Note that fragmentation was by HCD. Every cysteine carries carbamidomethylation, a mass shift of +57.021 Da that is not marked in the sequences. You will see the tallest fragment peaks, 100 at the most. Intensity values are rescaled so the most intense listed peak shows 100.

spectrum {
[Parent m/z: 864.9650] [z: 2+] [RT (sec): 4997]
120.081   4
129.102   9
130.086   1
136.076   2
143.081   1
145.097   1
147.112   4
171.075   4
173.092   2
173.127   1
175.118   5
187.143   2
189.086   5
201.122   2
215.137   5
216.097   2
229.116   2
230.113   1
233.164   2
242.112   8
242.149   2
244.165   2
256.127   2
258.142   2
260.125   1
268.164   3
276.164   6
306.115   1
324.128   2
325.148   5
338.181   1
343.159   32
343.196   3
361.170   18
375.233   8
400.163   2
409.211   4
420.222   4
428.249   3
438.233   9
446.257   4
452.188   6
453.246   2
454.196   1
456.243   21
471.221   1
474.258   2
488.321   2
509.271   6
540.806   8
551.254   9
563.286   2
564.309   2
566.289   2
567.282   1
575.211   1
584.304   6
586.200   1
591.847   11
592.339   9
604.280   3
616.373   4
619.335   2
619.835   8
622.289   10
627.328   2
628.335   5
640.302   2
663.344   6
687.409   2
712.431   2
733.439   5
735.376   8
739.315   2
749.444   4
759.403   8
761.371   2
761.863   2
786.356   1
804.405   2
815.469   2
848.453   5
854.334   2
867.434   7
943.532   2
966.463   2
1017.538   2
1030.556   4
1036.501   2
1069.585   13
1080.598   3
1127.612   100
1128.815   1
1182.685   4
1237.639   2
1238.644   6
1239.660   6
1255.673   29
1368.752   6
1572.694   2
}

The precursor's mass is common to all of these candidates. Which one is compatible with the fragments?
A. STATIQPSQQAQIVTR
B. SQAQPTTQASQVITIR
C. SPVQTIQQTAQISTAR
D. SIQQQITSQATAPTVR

A: STATIQPSQQAQIVTR.

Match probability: 99%
Peak labels:
145.10  internal-TA-CO
171.08  b2-H2O
173.09  internal-TA
173.13  internal-VT-CO
175.12  y1
187.14  internal-TI-CO
189.09  b2
201.12  internal-VT
215.14  internal-TI
216.10  internal-SQ
242.11  b3-H2O
242.15  internal-IQ
260.13  b3
276.16  y2
343.16  b4-H2O
343.20  internal-TIQ
361.17  b4
375.23  y3
446.26  a5
456.24  b5-H2O
474.26  b5
488.32  y4
564.31  y10²⁺
584.30  b6-H2O
616.37  y5
619.34  y11-H2O²⁺
619.84  y11-NH3²⁺
628.34  y11²⁺
640.30  internal-PSQQAQ
687.41  y6
815.47  y7
943.53  y8
1030.56  y9
1127.61  y10
1237.64  y11-H2O
1238.64  y11-NH3
1255.67  y11
1368.75  y12